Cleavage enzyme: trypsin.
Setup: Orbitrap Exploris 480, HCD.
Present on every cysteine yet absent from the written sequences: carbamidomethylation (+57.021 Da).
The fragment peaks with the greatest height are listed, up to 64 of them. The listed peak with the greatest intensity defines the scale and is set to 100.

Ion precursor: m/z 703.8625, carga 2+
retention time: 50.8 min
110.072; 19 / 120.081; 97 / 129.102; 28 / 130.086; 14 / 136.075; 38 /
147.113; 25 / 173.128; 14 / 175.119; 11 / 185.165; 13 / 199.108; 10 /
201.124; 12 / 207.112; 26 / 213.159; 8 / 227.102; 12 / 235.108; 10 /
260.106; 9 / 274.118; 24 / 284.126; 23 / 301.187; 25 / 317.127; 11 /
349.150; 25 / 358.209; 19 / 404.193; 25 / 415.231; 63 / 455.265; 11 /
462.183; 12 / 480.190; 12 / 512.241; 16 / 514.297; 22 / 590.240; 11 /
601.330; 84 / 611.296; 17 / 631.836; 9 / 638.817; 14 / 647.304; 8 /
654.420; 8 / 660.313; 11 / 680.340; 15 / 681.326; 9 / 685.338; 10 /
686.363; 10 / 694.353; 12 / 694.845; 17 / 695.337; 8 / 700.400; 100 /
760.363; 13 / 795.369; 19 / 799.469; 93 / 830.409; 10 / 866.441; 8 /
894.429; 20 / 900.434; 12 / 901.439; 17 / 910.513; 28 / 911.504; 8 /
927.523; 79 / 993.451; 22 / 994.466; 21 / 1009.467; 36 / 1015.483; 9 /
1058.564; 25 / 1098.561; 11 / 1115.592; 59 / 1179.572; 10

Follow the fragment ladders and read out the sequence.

Precursor record: m/z 703.8625 | charge 2+ | neutral mass 1405.710 Da.

The y ladder begins at 19.018 (water plus a proton) and is read from the C-terminus:
y1 147.113: +128.095 = K
y3 301.187: +154.074 = a gap that could be G + P
y4 358.209: +57.022 = G
y5 415.231: +57.022 = G
y6 514.297: +99.066 = V
y7 601.330: +87.033 = S
y8 700.400: +99.070 = V
y9 799.469: +99.069 = V
y10 927.523: +128.054 = Q
y11 1058.564: +131.041 = M
y12 1115.592: +57.028 = G
What remains between the final y ion and the whole peptide (MH+)? 291.13 = a gap that could be Q + Y

Reading the b ions from the N-terminus, with a proton (1.007) as the start:
b ion 349.150: +348.143 = residues not identified by this step
b ion 480.190: +131.040 = M

From these steps alone: {291.13}GMQVVSVGG{154.074}K.

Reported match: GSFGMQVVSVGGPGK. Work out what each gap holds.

GSF weighs 291.122, for the gap of 291.13.
PG weighs 154.074, for the gap of 154.074.
Whole peptide: calculated 1405.702 Da, measured 1405.710.

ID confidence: 99%
Assigned peaks:
120.081 → immonium F
129.102 → y1-H2O
130.086 → y1-NH3
147.113 → y1
207.112 → internal SF-CO
235.108 → internal SF
260.106 → internal MQ
274.118 → b3-H2O
301.187 → y3
317.127 → internal GMQ
349.150 → b4
358.209 → y4
415.231 → y5
455.265 → y10-H2O(2+)
462.183 → b5-H2O
480.190 → b5
514.297 → y6
590.240 → b6-H2O
601.330 → y7
631.836 → y13(2+)
694.845 → parent-H2O(2+)
695.337 → parent-NH3(2+)
700.400 → y8
799.469 → y9
927.523 → y10
1058.564 → y11
1098.561 → y12-NH3
1115.592 → y12